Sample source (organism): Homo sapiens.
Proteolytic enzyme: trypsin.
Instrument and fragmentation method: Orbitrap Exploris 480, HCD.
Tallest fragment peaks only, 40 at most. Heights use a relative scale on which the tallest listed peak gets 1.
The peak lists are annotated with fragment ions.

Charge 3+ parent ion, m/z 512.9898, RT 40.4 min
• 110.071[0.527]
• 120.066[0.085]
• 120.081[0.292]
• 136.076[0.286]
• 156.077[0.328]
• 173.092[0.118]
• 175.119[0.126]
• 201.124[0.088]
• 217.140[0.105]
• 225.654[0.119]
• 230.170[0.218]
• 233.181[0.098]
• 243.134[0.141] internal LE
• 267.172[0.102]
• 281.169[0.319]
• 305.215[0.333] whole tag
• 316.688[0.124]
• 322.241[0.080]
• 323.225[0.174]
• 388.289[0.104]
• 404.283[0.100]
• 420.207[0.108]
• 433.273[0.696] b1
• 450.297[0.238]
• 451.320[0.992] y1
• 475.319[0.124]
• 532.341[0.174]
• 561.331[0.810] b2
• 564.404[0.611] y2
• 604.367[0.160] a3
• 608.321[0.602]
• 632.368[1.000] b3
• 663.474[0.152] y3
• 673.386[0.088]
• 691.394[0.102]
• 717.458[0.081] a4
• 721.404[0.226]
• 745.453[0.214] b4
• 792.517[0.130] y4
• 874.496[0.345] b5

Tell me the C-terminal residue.
That is lysine (K).

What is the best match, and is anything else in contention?
[TMTpro]-QQALEVIK[TMTpro] (almost certain, 99%)

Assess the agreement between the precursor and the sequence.
Expected m/z 512.9917; deviation -3.7 ppm.

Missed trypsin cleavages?
Missed cleavages: none.

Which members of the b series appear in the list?
b1, b2, b3, b4 and b5.